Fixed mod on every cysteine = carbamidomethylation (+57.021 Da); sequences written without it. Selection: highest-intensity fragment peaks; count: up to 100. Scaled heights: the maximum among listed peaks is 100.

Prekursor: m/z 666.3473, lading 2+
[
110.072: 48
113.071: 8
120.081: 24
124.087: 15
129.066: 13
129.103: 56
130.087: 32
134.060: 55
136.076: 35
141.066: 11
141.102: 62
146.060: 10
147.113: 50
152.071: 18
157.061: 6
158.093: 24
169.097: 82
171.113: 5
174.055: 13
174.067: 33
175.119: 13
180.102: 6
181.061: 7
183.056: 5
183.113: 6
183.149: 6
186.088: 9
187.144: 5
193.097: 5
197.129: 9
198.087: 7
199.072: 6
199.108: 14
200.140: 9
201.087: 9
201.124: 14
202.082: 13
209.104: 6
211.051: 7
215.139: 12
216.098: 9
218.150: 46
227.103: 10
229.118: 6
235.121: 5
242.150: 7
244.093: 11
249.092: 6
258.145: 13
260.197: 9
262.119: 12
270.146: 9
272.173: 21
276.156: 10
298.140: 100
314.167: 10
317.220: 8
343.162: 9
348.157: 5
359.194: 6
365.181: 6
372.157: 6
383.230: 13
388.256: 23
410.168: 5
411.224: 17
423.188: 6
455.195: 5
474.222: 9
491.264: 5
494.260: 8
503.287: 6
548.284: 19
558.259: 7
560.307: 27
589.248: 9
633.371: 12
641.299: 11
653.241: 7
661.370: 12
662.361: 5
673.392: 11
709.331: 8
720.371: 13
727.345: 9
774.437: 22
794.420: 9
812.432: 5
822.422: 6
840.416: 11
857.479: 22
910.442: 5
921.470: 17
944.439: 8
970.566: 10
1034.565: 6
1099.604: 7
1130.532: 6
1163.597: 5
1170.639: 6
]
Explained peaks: y1-18 at 129.103; y1-17 at 130.087; a2 at 141.102; y1 at 147.113; b2 at 169.097; y2-18 at 200.140; y2-17 at 201.124; y2 at 218.150; int(AVA) at 242.150; int(GDA) at 244.093; a3 at 270.146; b3 at 298.140; y3 at 317.220; int(GDAV) at 343.162; a4 at 383.230; y4 at 388.256; b4 at 411.224; b5-64 at 494.260; y5 at 503.287; b5 at 558.259; y6 at 560.307; b6-18 at 641.299; y7 at 673.392; y8 at 774.437; y9-64 at 857.479; y9 at 921.470; b9 at 944.439; y10 at 1034.565; y11-64 at 1099.604; y11 at 1163.597; y12-64 at 1170.639
Peptide call: PAEIM[Oxidation]TIGDAVAK
Assignment confidence: very high
Alternatives: none found
Mods: oxidation on M5; Chemical formula: C57H98N14O20S; Theoretical neutral mass: 1330.6803 Da; Error: -0.2 ppm; Share of listed intensity explained: 48%; Bond coverage: 11 of 12; Stretches of unproven order: P1-A2

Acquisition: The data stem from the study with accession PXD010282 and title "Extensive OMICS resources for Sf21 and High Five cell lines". Species listed for the study: Spodoptera frugiperda and Trichoplusia ni. Conditions of this sample: strain: Sf21; material: cells; extract: tryptic peptides, high pH reversed-phase prefractionated; method: MaxQuant Andromeda peak list, HCD FTMS. Digested with trypsin. Charge deconvolution was applied to those fragments whose charge was readable.